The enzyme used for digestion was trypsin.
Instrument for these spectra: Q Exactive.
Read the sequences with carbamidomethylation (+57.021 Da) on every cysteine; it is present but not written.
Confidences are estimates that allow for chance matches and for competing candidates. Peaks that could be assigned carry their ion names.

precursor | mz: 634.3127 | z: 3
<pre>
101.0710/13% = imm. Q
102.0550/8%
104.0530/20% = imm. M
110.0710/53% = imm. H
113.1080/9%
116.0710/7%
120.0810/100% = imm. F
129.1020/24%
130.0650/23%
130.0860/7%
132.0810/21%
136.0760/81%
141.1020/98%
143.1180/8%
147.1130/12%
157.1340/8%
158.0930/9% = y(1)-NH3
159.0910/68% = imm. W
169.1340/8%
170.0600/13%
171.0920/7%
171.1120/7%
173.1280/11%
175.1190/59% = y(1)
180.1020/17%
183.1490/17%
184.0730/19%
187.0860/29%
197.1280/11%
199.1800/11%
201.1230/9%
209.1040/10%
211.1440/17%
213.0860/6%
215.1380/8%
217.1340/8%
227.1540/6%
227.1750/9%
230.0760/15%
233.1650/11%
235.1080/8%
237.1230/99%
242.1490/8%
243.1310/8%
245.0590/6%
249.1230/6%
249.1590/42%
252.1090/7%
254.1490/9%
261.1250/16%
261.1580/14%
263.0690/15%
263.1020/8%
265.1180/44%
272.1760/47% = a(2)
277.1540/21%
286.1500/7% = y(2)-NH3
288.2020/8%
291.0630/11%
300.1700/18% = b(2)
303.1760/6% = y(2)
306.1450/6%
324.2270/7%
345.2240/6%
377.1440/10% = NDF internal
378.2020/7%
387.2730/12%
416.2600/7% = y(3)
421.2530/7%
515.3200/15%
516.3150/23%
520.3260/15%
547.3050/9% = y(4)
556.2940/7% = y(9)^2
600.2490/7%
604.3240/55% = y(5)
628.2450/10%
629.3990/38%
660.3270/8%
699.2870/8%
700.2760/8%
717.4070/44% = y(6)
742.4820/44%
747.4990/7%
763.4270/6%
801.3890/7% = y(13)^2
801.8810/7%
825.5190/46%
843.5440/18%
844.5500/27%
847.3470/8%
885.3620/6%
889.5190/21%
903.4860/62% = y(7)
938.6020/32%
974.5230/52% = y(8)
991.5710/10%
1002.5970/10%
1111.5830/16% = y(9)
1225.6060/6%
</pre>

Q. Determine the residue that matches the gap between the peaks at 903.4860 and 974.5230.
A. The interval measures 71.0370 and matches alanine (A), residue mass 71.0371.

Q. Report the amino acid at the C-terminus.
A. Arginine, symbol R.

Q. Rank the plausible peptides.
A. LWNDFNHAWLGMLQR, probability 0.98

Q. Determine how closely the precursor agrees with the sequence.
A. With a calculated m/z of 634.3140, the error comes to -2.1 ppm.

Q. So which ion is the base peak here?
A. The peak at m/z 120.0810 is the ion imm. F, which here means the immonium ion of phenylalanine.